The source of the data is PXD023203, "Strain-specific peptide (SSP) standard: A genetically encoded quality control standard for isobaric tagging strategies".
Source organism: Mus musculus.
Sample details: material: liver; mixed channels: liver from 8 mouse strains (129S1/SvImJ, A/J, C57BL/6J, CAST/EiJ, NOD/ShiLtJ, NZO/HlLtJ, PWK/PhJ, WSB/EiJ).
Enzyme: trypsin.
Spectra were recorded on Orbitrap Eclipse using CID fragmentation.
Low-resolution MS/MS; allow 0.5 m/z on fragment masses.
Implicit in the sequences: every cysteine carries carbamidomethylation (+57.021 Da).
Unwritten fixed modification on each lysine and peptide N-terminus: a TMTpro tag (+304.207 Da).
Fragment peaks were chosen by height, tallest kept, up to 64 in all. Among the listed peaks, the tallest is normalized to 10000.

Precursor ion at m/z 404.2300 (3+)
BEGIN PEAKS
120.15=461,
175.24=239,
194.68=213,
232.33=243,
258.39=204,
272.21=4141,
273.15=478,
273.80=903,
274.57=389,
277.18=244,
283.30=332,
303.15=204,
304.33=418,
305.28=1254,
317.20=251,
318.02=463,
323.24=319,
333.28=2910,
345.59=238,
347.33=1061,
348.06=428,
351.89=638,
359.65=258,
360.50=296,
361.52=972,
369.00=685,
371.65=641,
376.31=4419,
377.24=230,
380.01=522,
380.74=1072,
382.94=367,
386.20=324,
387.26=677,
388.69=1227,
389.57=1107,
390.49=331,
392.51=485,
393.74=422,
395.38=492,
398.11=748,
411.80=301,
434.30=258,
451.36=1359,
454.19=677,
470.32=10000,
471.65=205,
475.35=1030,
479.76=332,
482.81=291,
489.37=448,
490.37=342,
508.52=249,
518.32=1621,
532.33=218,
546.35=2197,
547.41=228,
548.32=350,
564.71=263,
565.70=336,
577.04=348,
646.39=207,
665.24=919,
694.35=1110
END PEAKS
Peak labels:
  175.24 y(1)+
  518.32 y(4)+
  665.24 y(5)+
  333.28 y(5)++
  475.35 b(2)+
  546.35 b(3)+
  347.33 b(4)++
  120.15 F immonium
  547.41 b(3)+ isotope
Peptide call: GIAFEDVR
Confidence in the match: very strong, 98%
Other contenders: -
Chemical formula: C48[13C]7H88N12[15N]2O16
Cleavages seen: 4 of 7
From protein: Medium-chain specific acyl-CoA dehydrogenase, mitochondrial (Acadm, P45952)
Taxon: Mus musculus
Order taken from the database: G1-I2, E5-V7